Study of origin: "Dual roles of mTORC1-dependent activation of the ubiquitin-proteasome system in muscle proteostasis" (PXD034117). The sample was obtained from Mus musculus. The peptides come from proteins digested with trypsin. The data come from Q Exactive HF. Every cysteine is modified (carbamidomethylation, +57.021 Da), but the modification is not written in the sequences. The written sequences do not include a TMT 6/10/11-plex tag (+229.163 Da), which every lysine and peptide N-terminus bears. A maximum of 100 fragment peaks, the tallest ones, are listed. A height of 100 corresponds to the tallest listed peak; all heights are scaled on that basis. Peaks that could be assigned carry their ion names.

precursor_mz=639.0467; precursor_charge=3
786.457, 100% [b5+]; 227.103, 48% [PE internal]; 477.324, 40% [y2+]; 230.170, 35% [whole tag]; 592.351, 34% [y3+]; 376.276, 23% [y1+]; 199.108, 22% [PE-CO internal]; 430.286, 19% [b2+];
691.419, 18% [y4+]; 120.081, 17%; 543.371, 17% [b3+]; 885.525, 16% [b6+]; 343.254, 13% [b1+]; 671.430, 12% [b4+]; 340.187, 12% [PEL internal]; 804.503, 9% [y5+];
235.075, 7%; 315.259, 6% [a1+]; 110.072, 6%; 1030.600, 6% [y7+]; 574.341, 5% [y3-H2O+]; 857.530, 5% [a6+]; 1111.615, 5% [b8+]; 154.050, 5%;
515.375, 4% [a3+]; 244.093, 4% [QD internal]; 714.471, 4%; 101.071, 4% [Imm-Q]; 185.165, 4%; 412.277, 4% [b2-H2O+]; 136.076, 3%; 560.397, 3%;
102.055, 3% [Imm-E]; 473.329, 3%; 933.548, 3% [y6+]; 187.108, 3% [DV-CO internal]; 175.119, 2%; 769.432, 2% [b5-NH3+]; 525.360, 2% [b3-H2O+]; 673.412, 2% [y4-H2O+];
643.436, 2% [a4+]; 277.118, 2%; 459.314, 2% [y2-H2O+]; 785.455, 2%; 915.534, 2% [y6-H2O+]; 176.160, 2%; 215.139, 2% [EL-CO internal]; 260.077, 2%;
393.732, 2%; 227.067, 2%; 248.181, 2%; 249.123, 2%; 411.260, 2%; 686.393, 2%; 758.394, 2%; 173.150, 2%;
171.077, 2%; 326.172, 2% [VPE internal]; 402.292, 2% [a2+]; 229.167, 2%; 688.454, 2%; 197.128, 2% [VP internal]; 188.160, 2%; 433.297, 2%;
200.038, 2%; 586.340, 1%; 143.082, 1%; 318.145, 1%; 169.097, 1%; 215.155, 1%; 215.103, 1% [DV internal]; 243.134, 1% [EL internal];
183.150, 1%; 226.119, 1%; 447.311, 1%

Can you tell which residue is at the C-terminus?
The residue is lysine (K).

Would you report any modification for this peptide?
No, none to report.

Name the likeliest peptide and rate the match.
* LSLQDVPELVDTK [99%]

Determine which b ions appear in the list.
b1, b2, b3, b4, b5, b6 and b8.

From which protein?
Refilin-B (Rflnb, Q5SVD0), residues 5 to 17.

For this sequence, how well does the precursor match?
By calculation the m/z is 639.0433, which means an error of +5.4 ppm.

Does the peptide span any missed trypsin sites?
Zero.